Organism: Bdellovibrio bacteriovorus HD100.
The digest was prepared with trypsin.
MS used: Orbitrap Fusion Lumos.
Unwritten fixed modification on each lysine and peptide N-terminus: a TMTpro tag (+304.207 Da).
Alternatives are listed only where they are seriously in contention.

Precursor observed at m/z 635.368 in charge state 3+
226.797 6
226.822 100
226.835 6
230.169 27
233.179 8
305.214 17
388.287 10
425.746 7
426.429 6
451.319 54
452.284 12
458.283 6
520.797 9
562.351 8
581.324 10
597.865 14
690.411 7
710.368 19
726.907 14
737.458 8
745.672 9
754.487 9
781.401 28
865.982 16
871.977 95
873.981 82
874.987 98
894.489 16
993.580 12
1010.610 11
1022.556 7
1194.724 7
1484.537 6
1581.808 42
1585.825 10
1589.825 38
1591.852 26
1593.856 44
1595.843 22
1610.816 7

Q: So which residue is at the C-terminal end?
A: Arginine [R].

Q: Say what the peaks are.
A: y3 +FKR at 754.487 | y5 +QQ at 1010.610 | y6++ +I at 562.351 | y7 +A at 1194.724 | y7++ at 597.865 | y9++ +EE at 726.907 | b1 +F at 452.284 | b2 +E at 581.324 | b3 +E at 710.368 | b4 +A at 781.401 | b5 +I at 894.489 | b6 +Q at 1022.556 | y3-NH3 at 737.458 | y5-NH3 at 993.580 | whole tag at 305.214

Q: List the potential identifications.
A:
- FEEAIQQFKR, 0.99

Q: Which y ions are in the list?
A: y3, y5, y6, y7 and y9.

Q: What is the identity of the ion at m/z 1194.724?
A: It is y7 at m/z 1194.724: the last 7 residues (AIQQFKR), charge 1+.

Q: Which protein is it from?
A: Uncharacterized protein (Bd0075, Q6MRK3), residues 813 to 822.